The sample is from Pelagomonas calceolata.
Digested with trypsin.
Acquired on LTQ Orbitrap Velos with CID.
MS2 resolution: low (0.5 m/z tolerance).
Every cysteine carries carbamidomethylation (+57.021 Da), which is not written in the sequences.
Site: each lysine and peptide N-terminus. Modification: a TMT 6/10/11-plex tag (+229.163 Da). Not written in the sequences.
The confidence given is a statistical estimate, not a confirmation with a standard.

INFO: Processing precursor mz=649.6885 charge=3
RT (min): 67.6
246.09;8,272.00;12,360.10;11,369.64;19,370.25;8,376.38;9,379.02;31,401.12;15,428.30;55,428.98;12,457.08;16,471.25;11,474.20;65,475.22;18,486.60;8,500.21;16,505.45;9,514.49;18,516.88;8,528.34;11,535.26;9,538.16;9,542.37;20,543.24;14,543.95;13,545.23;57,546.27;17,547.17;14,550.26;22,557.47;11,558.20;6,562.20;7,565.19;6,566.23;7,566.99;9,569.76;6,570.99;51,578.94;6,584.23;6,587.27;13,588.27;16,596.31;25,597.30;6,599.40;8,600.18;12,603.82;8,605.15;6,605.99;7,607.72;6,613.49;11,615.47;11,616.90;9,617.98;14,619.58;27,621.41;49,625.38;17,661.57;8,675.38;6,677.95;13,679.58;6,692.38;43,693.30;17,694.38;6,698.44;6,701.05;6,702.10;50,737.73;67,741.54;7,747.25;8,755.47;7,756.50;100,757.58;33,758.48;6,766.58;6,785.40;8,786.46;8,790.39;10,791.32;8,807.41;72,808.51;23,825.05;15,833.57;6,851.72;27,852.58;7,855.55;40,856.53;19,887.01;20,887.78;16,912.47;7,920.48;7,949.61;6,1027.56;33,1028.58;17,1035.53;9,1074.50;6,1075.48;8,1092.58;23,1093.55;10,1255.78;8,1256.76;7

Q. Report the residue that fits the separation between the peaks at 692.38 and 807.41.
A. Measured gap 115.03 versus residue mass 115.03: a match to aspartate (D).

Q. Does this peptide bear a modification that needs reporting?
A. No, there is none to report.

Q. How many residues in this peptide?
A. Number of residues: 17.

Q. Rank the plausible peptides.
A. LGAATIVGDLDFANNAR - 0.99

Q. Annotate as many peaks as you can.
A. y2 at 246.09; y3 at 360.10; b7++ at 428.30; b8++ at 457.08; b3 at 471.25; y4 at 474.20; y4 M+1 at 475.22; b9-H2O++ at 505.45; b9++ at 514.49; b4 at 542.37; y5 at 545.23; y5 M+1 at 546.27; b10++ at 570.99; y11++ at 596.31; b11-H2O++ at 619.58; b5-H2O at 625.38; y6-NH3 at 675.38; y6 at 692.38; y6 M+1 at 693.30; b12++ at 702.10; b13++ at 737.73; b6 at 756.50; b6 M+1 at 757.58; b14-H2O++ at 785.40; y7-NH3 at 790.39; y7 at 807.41; y7 M+1 at 808.51; b15++ at 851.72; b7 at 855.55; b7 M+1 at 856.53; b16++ at 887.01; b8 at 912.47; y8 at 920.48; b9 at 1027.56; b9 M+1 at 1028.58; y9 at 1035.53; y10-H2O at 1074.50; y10-NH3 at 1075.48; y10 at 1092.58; y10 M+1 at 1093.55; b11 at 1255.78; b11 M+1 at 1256.76

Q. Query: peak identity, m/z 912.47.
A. That peak, m/z 912.47, is b8: the first 8 residues (LGAATIVG), charge 1+.

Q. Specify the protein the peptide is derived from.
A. Peptidase S74 domain-containing protein (PECAL_3P26060, A0A8J2SS31), residues 837 to 853; it is shared, with other genes numbering 2.

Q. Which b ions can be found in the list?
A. b3, b4, b6, b7, b8, b9, b10, b11, b12, b13, b15 and b16.

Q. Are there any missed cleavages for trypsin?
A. Missed sites: 0.